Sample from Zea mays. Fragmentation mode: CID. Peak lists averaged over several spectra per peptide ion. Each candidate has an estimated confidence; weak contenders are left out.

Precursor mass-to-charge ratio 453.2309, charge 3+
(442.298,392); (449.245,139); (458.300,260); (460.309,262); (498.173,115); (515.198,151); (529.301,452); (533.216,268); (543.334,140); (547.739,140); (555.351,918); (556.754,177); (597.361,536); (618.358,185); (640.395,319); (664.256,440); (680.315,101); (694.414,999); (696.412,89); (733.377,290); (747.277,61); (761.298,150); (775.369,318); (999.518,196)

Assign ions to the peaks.
y4	460.31
y5	597.36
y6	694.41
y9	999.52
b5	533.22
b6	664.26
b7	761.30
b10++	556.75
y4-H2O	442.30
b5-H2O	515.20
b10-H2O++	547.74
int. PHIT	449.25

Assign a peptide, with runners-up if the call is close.
KDDSSMPHITVK
Conf.: 0.99

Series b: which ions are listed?
b5, b6, b7 and b10.